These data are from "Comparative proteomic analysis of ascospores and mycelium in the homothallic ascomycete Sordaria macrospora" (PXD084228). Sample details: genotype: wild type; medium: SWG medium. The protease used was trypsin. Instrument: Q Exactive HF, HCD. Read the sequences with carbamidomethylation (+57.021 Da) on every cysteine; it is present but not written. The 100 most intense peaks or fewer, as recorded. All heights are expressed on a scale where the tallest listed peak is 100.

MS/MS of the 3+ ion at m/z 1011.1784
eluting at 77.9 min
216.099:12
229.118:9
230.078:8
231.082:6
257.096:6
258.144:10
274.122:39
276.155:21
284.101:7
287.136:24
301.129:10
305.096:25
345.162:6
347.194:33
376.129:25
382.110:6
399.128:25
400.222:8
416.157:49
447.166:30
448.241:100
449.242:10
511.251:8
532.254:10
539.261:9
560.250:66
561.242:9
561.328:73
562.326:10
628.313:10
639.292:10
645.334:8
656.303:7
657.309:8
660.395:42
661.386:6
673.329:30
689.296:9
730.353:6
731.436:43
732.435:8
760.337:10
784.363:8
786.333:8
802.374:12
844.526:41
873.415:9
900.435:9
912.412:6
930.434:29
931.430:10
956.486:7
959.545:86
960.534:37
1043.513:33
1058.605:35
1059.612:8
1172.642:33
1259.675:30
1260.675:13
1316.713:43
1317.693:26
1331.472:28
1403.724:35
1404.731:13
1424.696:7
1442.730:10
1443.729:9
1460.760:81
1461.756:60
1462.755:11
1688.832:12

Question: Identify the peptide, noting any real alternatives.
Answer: {"LCSQAIEAGIWNDLGSGSNVDLAVITAEK": "99%"}

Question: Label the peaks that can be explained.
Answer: 448.241: y4, 959.545: y9, 1460.760: y15, 561.328: y5, 560.250: b5, 1461.756: y15 iso1, 416.157: int. WND, 1316.713: y13, 731.436: y7, 660.395: y6, 844.526: y8, 274.122: b2, 1058.605: y10, 1403.724: y14, 347.194: y3, 1172.642: y11, 1043.513: b10, 447.166: int. CSQA, 1259.675: y12, 673.329: b6, 930.434: b9, 376.129: int. CSQ, 287.136: int. SQA, 276.155: y2, 1260.675: y12 iso1, 1404.731: y14 iso1, 802.374: b7, 216.099: int. SQ, 1462.755: y15 iso2, 931.430: b9 iso1, 532.254: a5, 1442.730: y15-H2O, 258.144: y2-H2O, 301.129: int. WN, 449.242: y4 iso1, 562.326: y5 iso1, 1443.729: y15-H2O iso1, 873.415: b8, 229.118: int. DL, 230.078: int. ND, 400.222: int. SQAI, 732.435: y7 iso1, 784.363: b7-H2O, 1059.612: y10 iso1, 656.303: b6-NH3, 912.412: b9-H2O

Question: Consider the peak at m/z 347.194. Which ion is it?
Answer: m/z 347.194 = y3; the last 3 residues (AEK), charge 1+.

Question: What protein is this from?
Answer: proteasome endopeptidase complex (SMACR_04903, A0A8S8ZRG3), residues 183 to 211.

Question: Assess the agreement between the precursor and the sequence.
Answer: Calculation gives m/z 1011.1729, hence an error of +5.5 ppm.

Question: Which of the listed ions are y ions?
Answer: y2, y3, y4, y5, y6, y7, y8, y9, y10, y11, y12, y13, y14 and y15.